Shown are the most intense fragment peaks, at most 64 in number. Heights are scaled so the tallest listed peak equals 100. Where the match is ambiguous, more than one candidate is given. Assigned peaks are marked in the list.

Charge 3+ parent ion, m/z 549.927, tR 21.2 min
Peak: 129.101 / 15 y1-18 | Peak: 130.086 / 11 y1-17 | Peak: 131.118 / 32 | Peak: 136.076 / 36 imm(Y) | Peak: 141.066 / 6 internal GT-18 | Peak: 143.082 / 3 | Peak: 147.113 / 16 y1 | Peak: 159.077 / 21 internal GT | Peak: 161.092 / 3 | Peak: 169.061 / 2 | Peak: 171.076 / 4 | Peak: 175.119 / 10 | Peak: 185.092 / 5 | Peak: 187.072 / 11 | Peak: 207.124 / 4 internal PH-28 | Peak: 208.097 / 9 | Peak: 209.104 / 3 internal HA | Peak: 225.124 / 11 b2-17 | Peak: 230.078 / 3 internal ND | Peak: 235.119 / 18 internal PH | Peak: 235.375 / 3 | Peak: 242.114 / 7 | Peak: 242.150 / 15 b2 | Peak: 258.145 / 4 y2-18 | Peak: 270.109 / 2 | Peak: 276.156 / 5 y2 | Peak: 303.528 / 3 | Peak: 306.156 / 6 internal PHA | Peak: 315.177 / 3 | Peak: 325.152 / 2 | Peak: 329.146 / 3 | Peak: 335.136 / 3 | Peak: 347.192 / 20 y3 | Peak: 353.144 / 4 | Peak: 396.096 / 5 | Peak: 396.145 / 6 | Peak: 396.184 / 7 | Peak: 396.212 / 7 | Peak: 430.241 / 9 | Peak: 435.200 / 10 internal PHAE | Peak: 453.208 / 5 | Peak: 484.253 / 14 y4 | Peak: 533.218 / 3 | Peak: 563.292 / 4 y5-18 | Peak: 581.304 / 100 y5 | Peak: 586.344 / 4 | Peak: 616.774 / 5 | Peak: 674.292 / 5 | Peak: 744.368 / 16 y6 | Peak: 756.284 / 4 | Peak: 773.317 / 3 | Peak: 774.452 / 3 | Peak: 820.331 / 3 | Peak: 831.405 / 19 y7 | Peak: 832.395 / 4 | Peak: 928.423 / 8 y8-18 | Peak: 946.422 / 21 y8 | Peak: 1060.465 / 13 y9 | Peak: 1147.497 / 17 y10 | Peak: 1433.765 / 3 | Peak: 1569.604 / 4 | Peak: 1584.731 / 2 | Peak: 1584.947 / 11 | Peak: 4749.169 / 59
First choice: IQGTTSNDSYPHAEK (confidence 99%)
Elemental formula: C69H106N20O27
Calculated monoisotopic mass: 1646.7536 Da
Matched intensity: 62%
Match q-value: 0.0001
From protein: Sh3-containing grb2-like protein 1 (Endophilin II) (A0A3Q0KKB5)
Location: 77-91
Neutral mass: 1646.759 Da
Order taken from the database: I1-Q2, G3-T5

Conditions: The biological source of the sample is Schistosoma mansoni. Protein digestion was performed with trypsin.